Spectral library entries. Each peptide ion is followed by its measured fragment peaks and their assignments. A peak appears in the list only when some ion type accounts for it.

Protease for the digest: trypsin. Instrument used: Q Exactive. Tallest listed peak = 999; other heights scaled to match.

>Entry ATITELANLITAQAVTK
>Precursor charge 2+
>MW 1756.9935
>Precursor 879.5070
| ProductMz | rel_int | ion |
| ----- | ----- | ----- |
| 129.102 | 485 | y1-H2O |
| 130.087 | 265 | y1-NH3 |
| 145.098 | 225 | a2 |
| 147.113 | 557 | y1 |
| 155.082 | 391 | b2-H2O |
| 173.092 | 725 | b2 |
| 186.088 | 342 | AN internal |
| 187.144 | 500 | TI-CO internal |
| 197.129 | 655 | TI-H2O internal |
| 201.124 | 246 | VT internal |
| 213.087 | 423 | TE-H2O internal |
| 215.140 | 775 | TI internal |
| 231.097 | 853 | TE internal |
| 248.161 | 621 | y2 |
| 268.168 | 896 | b3-H2O |
| 271.140 | 442 | AQA internal |
| 301.152 | 314 | TAQ internal |
| 341.219 | 225 | NLI internal |
| 344.183 | 526 | ITE internal |
| 369.213 | 577 | b4-H2O |
| 372.188 | 427 | TAQA internal |
| 387.224 | 231 | b4 |
| 418.268 | 631 | y4 |
| 498.257 | 505 | b5-H2O |
| 546.328 | 285 | y5 |
| 617.364 | 346 | y6 |
| 718.410 | 999 | y7 |
| 831.497 | 966 | y8 |
| 944.573 | 273 | y9 |
| 1058.621 | 251 | y10 |
| 1129.647 | 468 | y11 |
Chance of being right: 99%

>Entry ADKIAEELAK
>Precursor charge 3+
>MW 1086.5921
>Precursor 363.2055
| ProductMz | rel_int | ion |
| ----- | ----- | ----- |
| 102.056 | 167 | imm. E |
| 129.103 | 999 | y1-H2O |
| 130.087 | 287 | y1-NH3 |
| 147.113 | 330 | y1 |
| 159.077 | 40 | a2 |
| 200.140 | 40 | y2-H2O |
| 218.151 | 290 | y2 |
| 314.172 | 38 | IAE internal |
| 330.130 | 116 | AEE internal |
| 331.236 | 99 | y3 |
| 357.214 | 42 | DKI internal |
| 410.240 | 56 | b4-H2O |
| 428.251 | 78 | b4 |
| 442.268 | 72 | y4-H2O |
| 443.215 | 75 | IAEE internal |
| 460.278 | 77 | y4 |
| 589.319 | 49 | y5 |
| 660.360 | 123 | y6 |
| 773.437 | 56 | y7 |
Chance of being right: 99%

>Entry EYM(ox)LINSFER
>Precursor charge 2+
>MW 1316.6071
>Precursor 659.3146
| ProductMz | rel_int | ion |
| ----- | ----- | ----- |
| 102.055 | 120 | a1 |
| 120.081 | 389 | imm. F |
| 136.076 | 468 | imm. Y |
| 175.119 | 507 | y1 |
| 265.117 | 237 | a2 |
| 376.153 | 251 | b3-CH4SO |
| 422.139 | 999 | b3-H2O |
| 440.149 | 120 | b3 |
| 538.261 | 167 | y4 |
| 635.277 | 168 | y5-NH3 |
| 652.306 | 974 | y5 |
| 765.389 | 791 | y6 |
| 878.473 | 637 | y7 |
| 961.504 | 268 | y8-CH4SO |
Chance of being right: 98%